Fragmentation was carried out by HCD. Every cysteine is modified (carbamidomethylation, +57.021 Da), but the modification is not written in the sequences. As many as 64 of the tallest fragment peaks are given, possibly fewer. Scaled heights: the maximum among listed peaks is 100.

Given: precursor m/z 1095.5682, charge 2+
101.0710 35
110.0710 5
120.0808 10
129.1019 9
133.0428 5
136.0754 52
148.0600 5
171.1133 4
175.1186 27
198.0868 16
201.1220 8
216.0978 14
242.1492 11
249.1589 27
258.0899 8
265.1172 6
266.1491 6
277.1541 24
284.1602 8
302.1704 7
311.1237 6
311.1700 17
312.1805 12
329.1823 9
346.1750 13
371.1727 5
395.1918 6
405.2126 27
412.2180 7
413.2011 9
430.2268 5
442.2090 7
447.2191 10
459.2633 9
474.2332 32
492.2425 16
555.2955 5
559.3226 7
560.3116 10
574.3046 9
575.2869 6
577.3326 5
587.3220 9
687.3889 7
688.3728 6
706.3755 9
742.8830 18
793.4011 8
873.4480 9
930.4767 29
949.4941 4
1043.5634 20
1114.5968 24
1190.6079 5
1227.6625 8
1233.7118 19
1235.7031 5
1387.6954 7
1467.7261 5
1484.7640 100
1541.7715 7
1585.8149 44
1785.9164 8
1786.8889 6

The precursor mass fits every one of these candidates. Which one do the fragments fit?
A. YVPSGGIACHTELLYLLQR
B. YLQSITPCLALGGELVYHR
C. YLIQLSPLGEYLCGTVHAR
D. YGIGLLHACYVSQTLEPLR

The answer is YLQSITPCLALGGELVYHR, option B.

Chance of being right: 99%
Assigned peaks:
y1: 175.1186
y2: 312.1805
y4: 574.3046
y5: 687.3889
y7: 873.4480
y8: 930.4767
y9: 1043.5634
y10: 1114.5968
y11: 1227.6625
y12: 1387.6954
y13: 1484.7640
y13++: 742.8830
y14: 1585.8149
y14++: 793.4011
y16: 1785.9164
b2: 277.1541
b3: 405.2126
b4: 492.2425
b6: 706.3755
y13-NH3: 1467.7261
b4-H2O: 474.2332
b5-H2O: 587.3220
b6-H2O: 688.3728
a2: 249.1589
internal LG: 171.1133
internal QS-H2O: 198.0868
internal SI: 201.1220
internal QS: 216.0978
internal LQ: 242.1492
internal PC: 258.0899
internal SIT-H2O: 284.1602
internal SIT: 302.1704
internal LQS-H2O: 311.1700
internal LQS: 329.1823
internal PCL: 371.1727
internal QSIT: 430.2268
internal PCLA: 442.2090
internal PCLAL: 555.2955
imm Q: 101.0710
imm H: 110.0710
imm C(cam): 133.0428
imm Y: 136.0754